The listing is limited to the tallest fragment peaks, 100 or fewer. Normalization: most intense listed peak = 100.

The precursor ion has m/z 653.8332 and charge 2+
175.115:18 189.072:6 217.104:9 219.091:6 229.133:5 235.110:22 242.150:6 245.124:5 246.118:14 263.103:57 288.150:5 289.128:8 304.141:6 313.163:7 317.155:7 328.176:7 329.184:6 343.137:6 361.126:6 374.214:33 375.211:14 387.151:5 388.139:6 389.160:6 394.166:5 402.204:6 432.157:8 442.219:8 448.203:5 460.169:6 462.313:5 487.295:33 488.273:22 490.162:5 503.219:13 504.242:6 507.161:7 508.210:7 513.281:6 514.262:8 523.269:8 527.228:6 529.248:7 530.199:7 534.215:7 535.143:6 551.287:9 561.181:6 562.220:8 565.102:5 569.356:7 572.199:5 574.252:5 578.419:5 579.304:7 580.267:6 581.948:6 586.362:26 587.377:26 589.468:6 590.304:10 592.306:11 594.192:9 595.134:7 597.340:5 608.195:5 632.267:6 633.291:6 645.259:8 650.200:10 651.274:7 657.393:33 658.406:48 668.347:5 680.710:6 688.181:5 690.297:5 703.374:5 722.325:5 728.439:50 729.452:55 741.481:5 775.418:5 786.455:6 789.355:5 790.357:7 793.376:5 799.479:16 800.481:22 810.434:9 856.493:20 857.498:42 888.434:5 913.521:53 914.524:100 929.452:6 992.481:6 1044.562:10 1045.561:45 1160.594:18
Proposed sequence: FDMGGAAAVLGAAR (confidence 0.99)
Chemical formula: C56H91N17O17S | Precursor mass error: +1.4 ppm | Bond coverage: 9 of 13 | Protein: Leucyl aminopeptidase LAP (LAP, S8GHV2) | Residues: 568-581 | Organism: Toxoplasma gondii | Residues whose order the peaks leave open: F1-D2, G11-R14
Matched peaks: 229.133 y2-NH3, 235.110 a2, 242.150 int. AAV, 263.103 b2, 374.214 y4, 487.295 y5, 514.262 y12-NH3^2+, 586.362 y6, 657.393 y7, 728.439 y8, 799.479 y9, 856.493 y10, 913.521 y11, 1044.562 y12

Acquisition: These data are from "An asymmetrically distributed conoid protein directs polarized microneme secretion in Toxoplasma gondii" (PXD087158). Species of origin: Toxoplasma gondii ME49. Experimental condition: extract: streptavidin enrichment of biotinylated proteins, in-gel tryptic digest. The protease used was trypsin.